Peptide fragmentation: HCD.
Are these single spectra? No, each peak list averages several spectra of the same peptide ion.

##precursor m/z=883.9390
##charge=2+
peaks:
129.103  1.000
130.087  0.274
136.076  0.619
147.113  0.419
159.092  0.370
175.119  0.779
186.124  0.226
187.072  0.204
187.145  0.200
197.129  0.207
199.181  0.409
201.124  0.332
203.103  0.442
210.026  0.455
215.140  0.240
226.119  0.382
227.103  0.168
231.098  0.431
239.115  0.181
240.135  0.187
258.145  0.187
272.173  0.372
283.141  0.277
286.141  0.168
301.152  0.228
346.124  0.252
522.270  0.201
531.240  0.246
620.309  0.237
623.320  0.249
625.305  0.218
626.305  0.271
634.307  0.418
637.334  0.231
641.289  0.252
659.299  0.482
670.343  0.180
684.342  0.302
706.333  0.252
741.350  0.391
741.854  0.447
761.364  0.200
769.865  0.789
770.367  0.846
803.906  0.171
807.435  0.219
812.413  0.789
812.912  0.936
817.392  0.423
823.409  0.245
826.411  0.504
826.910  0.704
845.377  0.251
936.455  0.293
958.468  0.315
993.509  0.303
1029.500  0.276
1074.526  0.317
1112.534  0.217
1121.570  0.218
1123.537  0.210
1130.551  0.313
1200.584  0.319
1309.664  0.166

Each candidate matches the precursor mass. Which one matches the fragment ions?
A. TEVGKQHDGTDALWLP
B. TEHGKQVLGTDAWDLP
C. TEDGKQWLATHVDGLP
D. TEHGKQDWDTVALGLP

C
Ion types: b and y; matched: 3 for A, 4 for B, 13 for C and 4 for D.

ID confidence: 0.99
Explained peaks: Imm-W (159.092), a(2) (203.103), b(2) (231.098), int. DGL (286.141), int. DGK (301.152), b(3) (346.124), b(5) (531.240), b(11)-18^2 (625.305), b(11)^2 (634.307), y(6) (637.334), b(6)-18 (641.289), b(6) (659.299), b(13)^2 (741.350), b(13)^2 M+1 (741.854), b(14)^2 (769.865), b(14)^2 M+1 (770.367), a(7) (817.392), b(15)^2 (826.411), b(15)^2 M+1 (826.910), b(7) (845.377), b(8) (958.468), b(9) (1029.500), b(10)-18 (1112.534), b(10) (1130.551)